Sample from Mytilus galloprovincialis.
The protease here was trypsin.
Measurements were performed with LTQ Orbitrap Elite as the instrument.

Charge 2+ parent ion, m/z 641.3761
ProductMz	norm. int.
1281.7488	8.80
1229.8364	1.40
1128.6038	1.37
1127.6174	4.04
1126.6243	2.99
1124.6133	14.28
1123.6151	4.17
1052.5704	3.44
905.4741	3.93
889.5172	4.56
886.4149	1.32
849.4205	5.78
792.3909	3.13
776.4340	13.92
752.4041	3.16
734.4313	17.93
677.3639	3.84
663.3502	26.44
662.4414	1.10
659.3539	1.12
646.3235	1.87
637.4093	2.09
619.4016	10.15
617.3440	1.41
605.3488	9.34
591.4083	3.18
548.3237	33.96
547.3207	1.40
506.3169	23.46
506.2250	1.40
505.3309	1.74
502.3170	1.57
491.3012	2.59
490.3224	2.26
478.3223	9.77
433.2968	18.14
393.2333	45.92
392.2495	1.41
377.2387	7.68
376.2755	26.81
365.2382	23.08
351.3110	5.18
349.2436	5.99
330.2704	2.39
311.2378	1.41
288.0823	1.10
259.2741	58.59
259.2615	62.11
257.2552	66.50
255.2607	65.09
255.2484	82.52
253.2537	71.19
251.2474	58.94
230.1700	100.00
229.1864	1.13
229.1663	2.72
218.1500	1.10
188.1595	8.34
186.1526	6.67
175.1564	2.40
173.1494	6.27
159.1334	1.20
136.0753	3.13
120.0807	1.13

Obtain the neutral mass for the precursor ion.
With 1.00728 as the proton mass, (m/z − 1.00728) × 2 = 1280.738 Da.

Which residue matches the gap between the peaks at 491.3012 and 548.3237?
The spacing of 57.0225 matches glycine (G), whose residue mass is 57.0215.

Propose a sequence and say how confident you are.
#1 (+229.16)-YILN(+0.98)GDK(+229.16) [99%]

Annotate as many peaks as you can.
mz,ion
376.2755,y1
491.3012,y2
548.3237,y3
663.3502,y4
776.4340,y5
889.5172,y6
393.2333,b1
506.3169,b2
619.4016,b3
734.4313,b4
646.3235,y4-NH3
365.2382,a1
478.3223,a2
591.4083,a3
1281.7488,prec
288.0823,internal-N(+0.98)GD
136.0753,Imm-Y
230.1700,whole tag

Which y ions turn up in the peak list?
y1, y2, y3, y4, y5 and y6.